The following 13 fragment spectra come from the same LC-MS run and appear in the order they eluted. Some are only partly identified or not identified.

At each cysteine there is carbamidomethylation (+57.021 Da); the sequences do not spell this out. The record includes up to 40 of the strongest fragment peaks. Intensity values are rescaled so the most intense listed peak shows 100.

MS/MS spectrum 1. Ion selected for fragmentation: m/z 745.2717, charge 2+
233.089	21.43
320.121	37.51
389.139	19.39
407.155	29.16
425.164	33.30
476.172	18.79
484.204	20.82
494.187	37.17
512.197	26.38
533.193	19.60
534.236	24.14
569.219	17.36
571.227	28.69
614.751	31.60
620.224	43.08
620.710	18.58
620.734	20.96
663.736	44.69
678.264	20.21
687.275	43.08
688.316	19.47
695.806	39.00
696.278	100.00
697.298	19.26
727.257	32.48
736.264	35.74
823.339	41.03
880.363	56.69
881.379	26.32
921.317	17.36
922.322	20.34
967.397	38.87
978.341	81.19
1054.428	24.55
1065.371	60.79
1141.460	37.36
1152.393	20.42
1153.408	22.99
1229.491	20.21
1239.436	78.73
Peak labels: 534.236 (y4), 697.298 (y5 +Y), 921.317 (y7 +GS(ph)), 978.341 (y8 +G), 1065.371 (y9 +S), 533.193 (y9^2+), 1152.393 (y10 +S), 1239.436 (y11 +S), 620.224 (y11^2+), 663.736 (y12^2+ +S), 425.164 (b4), 512.197 (b5 +S), 569.219 (b6 +G), 823.339 (y7-98), 880.363 (y8-98), 967.397 (y9-98), 484.204 (y9-98^2+), 1054.428 (y10-98), 1141.460 (y11-98), 571.227 (y11-98^2+), 614.751 (y12-98^2+), 233.089 (b2-18), 320.121 (b3-18), 407.155 (b4-18), 494.187 (b5-18), 696.278 (parent-98^2+), 736.264 (parent-18^2+), 922.322 (y7 13C)
Assignment: YSSSSGGS(ph)YEEEK (99%)
Mods: phosphorylation on S8
Bond coverage: 8 of 12
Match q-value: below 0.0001
Residues the ladder does not order: G7-S8, E10-K13

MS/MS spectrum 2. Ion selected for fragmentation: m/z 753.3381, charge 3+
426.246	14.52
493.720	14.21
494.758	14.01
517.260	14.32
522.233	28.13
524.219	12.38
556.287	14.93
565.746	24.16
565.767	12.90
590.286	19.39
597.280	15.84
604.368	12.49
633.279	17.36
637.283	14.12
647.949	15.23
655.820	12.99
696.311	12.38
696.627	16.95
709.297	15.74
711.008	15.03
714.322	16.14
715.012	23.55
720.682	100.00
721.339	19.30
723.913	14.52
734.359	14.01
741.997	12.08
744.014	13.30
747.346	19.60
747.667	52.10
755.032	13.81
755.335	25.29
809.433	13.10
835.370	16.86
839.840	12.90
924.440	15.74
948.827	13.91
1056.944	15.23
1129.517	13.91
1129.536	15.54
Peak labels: 924.440 (y17^2+), 524.219 (b4), 734.359 (b6 +PL), 493.720 (b8^2+ +DH), 522.233 (b9^2+ +G), 565.746 (b10^2+ +S), 835.370 (b15^2+), 696.311 (y13-18^2+), 426.246 (b4-98), 720.682 (parent-98^3+), 747.346 (parent-18^3+), 747.667 (parent-17^3+)
Assignment: RS(ph)SLPLDHGSPAQENPESEK (50%); alternatively RSS(ph)LPLDHGSPAQENPESEK (35%)

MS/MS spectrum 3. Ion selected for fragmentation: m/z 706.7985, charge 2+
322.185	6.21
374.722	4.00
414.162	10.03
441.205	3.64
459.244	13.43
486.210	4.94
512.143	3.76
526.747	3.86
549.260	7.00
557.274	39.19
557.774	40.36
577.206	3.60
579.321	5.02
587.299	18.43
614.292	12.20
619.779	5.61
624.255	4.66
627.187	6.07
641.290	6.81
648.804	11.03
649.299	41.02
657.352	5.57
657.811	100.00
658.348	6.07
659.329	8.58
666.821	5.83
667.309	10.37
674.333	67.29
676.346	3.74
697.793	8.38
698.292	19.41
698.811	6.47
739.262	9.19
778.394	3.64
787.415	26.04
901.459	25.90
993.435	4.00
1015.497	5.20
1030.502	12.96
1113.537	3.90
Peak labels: 322.185 (y2 +FR), 459.244 (y3 +H), 587.299 (y4 +Q), 674.333 (y5 +S), 787.415 (y6 +L), 901.459 (y7 +N), 1030.502 (y8 +E), 739.262 (b6), 1113.537 (y9-98), 557.274 (y9-98^2+), 614.292 (y10-98^2+), 414.162 (b4-98), 641.290 (b6-98), 993.435 (b9-98), 657.811 (parent-98^2+), 697.793 (parent-18^2+), 557.774 (y9-98^2+ 13C)
Assignment: SNT(ph)ENLSQHFR (98%)
Mods: phosphorylation on T3
Bond coverage: 7 of 10
Residues the ladder does not order: S1-T3, F10-R11

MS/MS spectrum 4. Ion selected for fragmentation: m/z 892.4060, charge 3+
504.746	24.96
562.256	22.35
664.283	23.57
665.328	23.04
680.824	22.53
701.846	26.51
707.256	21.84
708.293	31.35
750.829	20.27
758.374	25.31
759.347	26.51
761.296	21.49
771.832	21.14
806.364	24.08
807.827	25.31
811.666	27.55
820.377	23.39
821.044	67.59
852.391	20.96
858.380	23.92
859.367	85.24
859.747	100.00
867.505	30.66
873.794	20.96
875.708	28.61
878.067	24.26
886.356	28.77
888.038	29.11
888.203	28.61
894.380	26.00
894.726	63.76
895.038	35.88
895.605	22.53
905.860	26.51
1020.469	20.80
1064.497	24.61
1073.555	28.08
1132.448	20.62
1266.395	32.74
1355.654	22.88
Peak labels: 1132.448 (y10), 806.364 (y15^2+), 1064.497 (b10), 859.747 (parent-98^3+)
Assignment: TDHPEIGEGKPTPALSEEAS(ph)SSSIR (20%); alternatively TDHPEIGEGKPTPALSEEASS(ph)SSIR (10%); alternatively TDHPEIGEGKPTPALSEEASSS(ph)SIR (10%); alternatively TDHPEIGEGKPTPALSEEASSSS(ph)IR (10%); alternatively something unlisted (50%)

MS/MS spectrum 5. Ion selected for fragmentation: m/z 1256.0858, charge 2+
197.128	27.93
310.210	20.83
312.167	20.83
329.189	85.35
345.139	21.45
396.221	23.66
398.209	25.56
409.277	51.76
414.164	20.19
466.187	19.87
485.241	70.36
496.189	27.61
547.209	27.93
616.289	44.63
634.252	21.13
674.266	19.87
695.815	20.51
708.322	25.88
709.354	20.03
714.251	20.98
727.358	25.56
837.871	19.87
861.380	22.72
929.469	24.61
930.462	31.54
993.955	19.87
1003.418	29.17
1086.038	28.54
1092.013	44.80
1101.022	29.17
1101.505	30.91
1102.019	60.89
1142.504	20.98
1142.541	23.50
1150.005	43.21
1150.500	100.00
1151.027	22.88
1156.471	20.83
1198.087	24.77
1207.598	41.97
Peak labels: 329.189 (y3 +PGR), 496.189 (y4 +S(ph)), 714.251 (y6 +MS), 1150.005 (y20^2+), 310.210 (b3 +IVP), 409.277 (b4 +V), 312.167 (y3-17), 398.209 (y4-98), 485.241 (y5-98), 616.289 (y6-98), 634.252 (y11-17^2+), 1101.022 (y20-98^2+), 345.139 (internal-QSE), 1150.500 (y20^2+ 13C)
Assignment: IVPVVSQSECKEEALQMSS(ph)PGR (90%)
Mods: phosphorylation on S19
Bond coverage: 6 of 21
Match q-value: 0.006
Residues the ladder does not order: I1-V2, V5-Q16, M17-S18, P20-R22

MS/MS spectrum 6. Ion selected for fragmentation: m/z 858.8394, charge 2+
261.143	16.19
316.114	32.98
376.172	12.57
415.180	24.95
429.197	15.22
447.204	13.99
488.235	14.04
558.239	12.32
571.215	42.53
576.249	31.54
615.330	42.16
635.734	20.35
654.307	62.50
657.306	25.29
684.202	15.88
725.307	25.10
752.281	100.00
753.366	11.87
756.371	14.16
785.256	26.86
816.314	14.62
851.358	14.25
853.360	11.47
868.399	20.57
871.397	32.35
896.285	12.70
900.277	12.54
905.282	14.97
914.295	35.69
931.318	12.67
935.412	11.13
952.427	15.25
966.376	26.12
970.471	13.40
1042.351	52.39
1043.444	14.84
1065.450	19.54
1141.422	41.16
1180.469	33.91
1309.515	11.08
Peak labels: 261.143 (y2 +LE), 376.172 (y3 +D), 447.204 (y4 +A), 576.249 (y5 +E), 684.202 (b5), 785.256 (b6 +T), 914.295 (b7 +E), 1042.351 (b8 +Q), 1141.422 (b9 +V), 429.197 (y4-18), 558.239 (y5-18), 657.306 (y6-18), 816.314 (b7-98), 896.285 (b7-18), 1043.444 (b9-98), 316.114 (internal-EAD), 415.180 (internal-VEAD)
Assignment: LQCS(ph)DTEQVEADLE (90%); alternatively LQCSDT(ph)EQVEADLE (5%)
Mods: phosphorylation on S4
Bond coverage: 8 of 13
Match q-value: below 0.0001
Residues the ladder does not order: L1-D5, L13-E14

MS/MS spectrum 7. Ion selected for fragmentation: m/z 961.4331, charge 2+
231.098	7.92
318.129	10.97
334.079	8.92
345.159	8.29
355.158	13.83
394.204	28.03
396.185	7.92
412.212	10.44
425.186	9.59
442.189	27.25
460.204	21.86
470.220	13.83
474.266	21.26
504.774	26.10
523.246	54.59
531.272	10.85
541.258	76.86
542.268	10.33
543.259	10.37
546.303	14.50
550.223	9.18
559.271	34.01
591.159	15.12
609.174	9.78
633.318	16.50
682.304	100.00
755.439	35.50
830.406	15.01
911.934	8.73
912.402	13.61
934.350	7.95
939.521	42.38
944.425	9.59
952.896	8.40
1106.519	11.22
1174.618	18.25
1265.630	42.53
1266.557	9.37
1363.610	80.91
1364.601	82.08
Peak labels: 474.266 (y4), 755.439 (y7 +PLA), 939.521 (y9 +PS), 1106.519 (y10 +S(ph)), 1266.557 (y11 +C), 1363.610 (y12 +P), 682.304 (y12^2+), 460.204 (b5), 559.271 (b6 +V), 504.774 (y10-98^2+), 1265.630 (y12-98), 633.318 (y12-98^2+), 355.158 (b4-18), 442.189 (b5-18), 541.258 (b6-18), 231.098 (internal-TE), 318.129 (internal-TES), 609.174 (internal-PCS(ph)PS), 1364.601 (y12 13C)
Assignment: AATESVPCS(ph)PSPLAGEIR (90%)
Mods: phosphorylation on S9
Bond coverage: 7 of 17
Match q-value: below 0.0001
Residues the ladder does not order: A1-S5, P10-S11, P12-A14, G15-R18

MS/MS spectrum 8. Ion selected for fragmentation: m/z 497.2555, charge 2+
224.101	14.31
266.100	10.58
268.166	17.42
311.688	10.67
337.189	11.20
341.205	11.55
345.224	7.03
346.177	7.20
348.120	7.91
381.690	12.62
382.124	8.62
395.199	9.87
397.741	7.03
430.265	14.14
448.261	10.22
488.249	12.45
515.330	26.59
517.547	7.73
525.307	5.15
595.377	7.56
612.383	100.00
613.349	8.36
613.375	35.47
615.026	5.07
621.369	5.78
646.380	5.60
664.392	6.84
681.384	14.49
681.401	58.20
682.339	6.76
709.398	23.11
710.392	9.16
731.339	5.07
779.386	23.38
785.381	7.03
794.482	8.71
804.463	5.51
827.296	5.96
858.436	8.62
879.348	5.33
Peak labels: 345.224 (y3 +LGR), 515.330 (y5 +GI), 612.383 (y6 +P), 779.386 (y7 +S(ph)), 681.401 (y7-98), 341.205 (y7-98^2+), 794.482 (y8-98), 397.741 (y8-98^2+), 664.392 (b7-98), 488.249 (parent-18^2+), 268.166 (internal-PGI)
Assignment: TLS(ph)PGILGR (99%)
Mods: phosphorylation on S3
Bond coverage: 4 of 8
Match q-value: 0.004
Residues the ladder does not order: T1-L2, G5-I6, L7-R9

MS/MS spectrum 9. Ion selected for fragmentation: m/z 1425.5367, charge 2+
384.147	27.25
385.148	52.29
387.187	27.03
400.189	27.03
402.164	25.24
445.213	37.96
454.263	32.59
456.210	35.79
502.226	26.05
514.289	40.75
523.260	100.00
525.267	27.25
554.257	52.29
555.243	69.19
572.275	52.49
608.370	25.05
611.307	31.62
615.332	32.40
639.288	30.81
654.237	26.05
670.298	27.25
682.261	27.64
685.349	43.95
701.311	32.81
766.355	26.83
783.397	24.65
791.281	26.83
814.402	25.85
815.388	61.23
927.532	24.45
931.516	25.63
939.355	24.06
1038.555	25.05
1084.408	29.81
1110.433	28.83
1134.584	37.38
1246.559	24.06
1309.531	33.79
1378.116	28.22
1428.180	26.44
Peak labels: 523.260 (y4), 766.355 (y7 +GGE), 402.164 (b4), 572.275 (b6 +VA), 685.349 (b7 +I), 814.402 (b8 +E), 1309.531 (y12-98), 384.147 (b4-18), 554.257 (b6-18), 555.243 (b6-17), 387.187 (internal-DTVA)
Assignment: GQDTVAIEGFT(ph)DEEDTES(ph)GGEGQYR (35%); alternatively GQDTVAIEGFTDEEDT(ph)ES(ph)GGEGQYR (35%); alternatively GQDTVAIEGFT(ph)DEEDT(ph)ESGGEGQYR (20%)

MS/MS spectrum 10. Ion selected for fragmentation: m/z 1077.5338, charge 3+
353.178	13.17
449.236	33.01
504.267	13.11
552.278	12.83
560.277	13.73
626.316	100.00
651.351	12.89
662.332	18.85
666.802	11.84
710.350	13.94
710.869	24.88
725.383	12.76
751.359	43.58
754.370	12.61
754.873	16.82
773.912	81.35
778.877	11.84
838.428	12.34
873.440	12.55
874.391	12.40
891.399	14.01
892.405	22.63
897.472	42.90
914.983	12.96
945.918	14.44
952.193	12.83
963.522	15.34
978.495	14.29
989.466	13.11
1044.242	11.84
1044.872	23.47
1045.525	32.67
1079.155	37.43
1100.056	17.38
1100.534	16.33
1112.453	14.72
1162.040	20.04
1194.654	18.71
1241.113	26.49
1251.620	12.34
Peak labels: 897.472 (y9), 449.236 (y9^2+), 1194.654 (y12 +PSL), 725.383 (y15^2+ +PAS), 773.912 (y16^2+ +P), 1100.056 (y22^2+), 751.359 (b8), 1044.872 (parent-98^3+), 353.178 (internal-PPAS)
Assignment: AEPPASPTPPSPPPPPS(ph)PPASPSLPPAGAIDTR (35%); alternatively AEPPASPTPPS(ph)PPPPPSPPASPSLPPAGAIDTR (20%); alternatively something unlisted (45%)

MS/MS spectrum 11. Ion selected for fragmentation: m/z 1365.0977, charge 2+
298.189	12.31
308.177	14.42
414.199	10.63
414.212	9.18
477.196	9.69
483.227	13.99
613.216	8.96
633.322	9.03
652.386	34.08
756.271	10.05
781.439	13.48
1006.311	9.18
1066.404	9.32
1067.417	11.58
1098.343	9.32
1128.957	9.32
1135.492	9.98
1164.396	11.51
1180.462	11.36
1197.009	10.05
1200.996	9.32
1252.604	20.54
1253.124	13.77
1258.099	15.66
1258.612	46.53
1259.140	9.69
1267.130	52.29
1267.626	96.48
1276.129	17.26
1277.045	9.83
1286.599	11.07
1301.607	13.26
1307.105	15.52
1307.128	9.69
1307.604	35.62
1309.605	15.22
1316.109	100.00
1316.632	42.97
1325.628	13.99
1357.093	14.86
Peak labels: 652.386 (y6), 781.439 (y7 +E), 414.212 (b3 +RQE), 1164.396 (b9), 483.227 (b4-98), 1066.404 (b9-98), 1316.109 (parent-98^2+)
Assignment: RQES(ph)S(ph)SSLEMPSGVALEEGAHVLR (15%); alternatively RQES(ph)SS(ph)SLEMPSGVALEEGAHVLR (15%); alternatively RQES(ph)SSS(ph)LEMPSGVALEEGAHVLR (10%); alternatively RQESS(ph)S(ph)SLEMPSGVALEEGAHVLR (5%); alternatively something unlisted (55%)

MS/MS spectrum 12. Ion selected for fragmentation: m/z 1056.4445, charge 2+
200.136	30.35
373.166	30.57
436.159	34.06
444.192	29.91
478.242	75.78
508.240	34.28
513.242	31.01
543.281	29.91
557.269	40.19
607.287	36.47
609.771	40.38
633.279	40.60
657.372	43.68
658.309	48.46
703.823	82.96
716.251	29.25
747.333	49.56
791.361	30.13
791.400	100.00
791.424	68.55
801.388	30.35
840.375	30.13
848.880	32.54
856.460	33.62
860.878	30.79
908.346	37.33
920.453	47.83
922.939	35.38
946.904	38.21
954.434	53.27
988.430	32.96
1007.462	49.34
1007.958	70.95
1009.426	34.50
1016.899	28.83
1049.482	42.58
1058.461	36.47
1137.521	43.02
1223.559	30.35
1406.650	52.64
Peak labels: 478.242 (y4), 607.287 (y5 +E), 791.400 (y7 +AL), 920.453 (y8 +E), 1049.482 (y9 +E), 1223.559 (y11 +SS), 848.880 (y16^2+), 840.375 (y16-17^2+), 791.361 (b8-98), 1007.462 (parent-98^2+), 1007.958 (parent-98^2+ 13C)
Assignment: T(ph)SFGSLTDSSEEALEGM(ox)VR (30%); alternatively TSFGS(ph)LTDSSEEALEGM(ox)VR (20%); alternatively TSFGSLT(ph)DSSEEALEGM(ox)VR (20%); alternatively TS(ph)FGSLTDSSEEALEGM(ox)VR (20%)

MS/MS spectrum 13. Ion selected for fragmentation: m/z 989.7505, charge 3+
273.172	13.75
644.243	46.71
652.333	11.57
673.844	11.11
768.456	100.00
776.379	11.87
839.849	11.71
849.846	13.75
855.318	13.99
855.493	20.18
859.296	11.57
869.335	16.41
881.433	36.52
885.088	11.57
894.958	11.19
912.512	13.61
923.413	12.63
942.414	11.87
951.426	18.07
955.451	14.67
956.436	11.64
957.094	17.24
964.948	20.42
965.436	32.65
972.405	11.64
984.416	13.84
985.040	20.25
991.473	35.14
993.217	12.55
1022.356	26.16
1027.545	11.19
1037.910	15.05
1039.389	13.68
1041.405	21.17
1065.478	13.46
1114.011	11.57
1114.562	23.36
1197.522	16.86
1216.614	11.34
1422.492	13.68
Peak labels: 768.456 (y8), 855.493 (y9 +S), 912.512 (y10 +G), 1027.545 (y11 +D), 1114.562 (y12 +S), 881.433 (y18^2+), 964.948 (y19^2+ +S(ph)), 1039.389 (b9), 956.436 (y19-17^2+), 644.243 (b6-98), 1022.356 (b9-17), 957.094 (parent-98^3+)
Assignment: MQNNSS(ph)PSIS(ph)PNTSFTSDGSPSPLGGIK (55%); alternatively MQNNS(ph)SPSIS(ph)PNTSFTSDGSPSPLGGIK (20%); alternatively something unlisted (25%)

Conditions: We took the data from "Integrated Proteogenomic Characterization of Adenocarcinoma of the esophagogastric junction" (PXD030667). Sampled organism(s): Homo sapiens. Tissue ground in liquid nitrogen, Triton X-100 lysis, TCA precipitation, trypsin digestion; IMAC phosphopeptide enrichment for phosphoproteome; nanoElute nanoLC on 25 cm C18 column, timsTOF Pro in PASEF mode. Peptides were generated by digestion with trypsin.